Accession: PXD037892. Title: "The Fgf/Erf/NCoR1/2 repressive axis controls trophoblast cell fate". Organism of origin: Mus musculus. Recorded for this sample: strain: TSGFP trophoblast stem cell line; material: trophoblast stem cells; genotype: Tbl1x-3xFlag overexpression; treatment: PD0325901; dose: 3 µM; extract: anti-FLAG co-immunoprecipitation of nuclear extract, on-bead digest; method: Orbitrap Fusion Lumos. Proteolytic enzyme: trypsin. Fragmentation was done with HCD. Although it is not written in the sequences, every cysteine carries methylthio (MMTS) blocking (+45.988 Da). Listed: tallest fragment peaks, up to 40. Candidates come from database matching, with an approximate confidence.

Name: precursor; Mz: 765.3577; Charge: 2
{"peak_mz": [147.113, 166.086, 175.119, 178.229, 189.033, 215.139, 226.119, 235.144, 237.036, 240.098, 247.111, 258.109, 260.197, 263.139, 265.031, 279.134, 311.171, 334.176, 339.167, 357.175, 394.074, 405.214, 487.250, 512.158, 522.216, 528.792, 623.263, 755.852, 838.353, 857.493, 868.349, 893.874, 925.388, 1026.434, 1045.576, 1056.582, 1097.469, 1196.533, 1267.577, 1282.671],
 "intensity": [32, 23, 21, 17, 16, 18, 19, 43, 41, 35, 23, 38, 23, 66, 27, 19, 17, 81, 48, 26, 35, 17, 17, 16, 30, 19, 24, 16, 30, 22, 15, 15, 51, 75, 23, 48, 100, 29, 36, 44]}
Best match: VYAVATSTNTPCTR - 0.99
Modified residues: only the fixed ones | Calculated monoisotopic mass: 1528.7014 Da | Error: -0.4 ppm | Cleavages seen: 9 of 13 | Source protein: Cleavage and polyadenylation specificity factor subunit 1 (Cpsf1, Q9EPU4) | Position in protein: 1031-1044
Ion assignments:
175.119 → y1
522.216 → y4
623.263 → y5
838.353 → y7
925.388 → y8
1026.434 → y9
1097.469 → y10
1196.533 → y11
1267.577 → y12
263.139 → b2
334.176 → b3
235.144 → a2
405.214 → internal-YAVA